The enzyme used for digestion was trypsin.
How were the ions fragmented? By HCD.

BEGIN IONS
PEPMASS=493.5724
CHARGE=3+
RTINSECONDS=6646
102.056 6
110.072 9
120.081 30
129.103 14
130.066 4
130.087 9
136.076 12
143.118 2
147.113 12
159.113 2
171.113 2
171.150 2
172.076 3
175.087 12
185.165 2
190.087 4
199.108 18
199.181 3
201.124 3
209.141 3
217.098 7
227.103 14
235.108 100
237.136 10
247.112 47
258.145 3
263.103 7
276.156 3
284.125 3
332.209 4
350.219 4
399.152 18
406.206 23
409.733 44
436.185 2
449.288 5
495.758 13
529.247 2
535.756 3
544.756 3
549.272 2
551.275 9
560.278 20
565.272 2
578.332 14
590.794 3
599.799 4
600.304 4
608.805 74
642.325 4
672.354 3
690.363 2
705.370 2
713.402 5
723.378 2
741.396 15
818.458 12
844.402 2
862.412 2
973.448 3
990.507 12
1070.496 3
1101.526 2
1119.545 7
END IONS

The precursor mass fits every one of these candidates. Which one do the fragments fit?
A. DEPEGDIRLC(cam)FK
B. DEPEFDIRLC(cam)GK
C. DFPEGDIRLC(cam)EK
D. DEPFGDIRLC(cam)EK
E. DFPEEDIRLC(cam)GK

C, which is DFPEGDIRLC(cam)EK.

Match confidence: 0.99
Ions assigned: y1 147.113; y2 276.156; y3 436.185; y4 549.272; y5 705.370; y6 818.458; y6++ 409.733; y8 990.507; y8++ 495.758; y9 1119.545; y9++ 560.278; y10++ 608.805; y10+++ 406.206; b2 263.103; y1-H2O 129.103; y1-NH3 130.087; y2-H2O 258.145; y9-H2O++ 551.275; y10-H2O++ 599.799; a2 235.108; int(PE-CO) 199.108; int(PE) 227.103; int(PEG) 284.125; int(PEGD) 399.152; immonium E 102.056; immonium F 120.081; y10-H2O++ iso1 600.304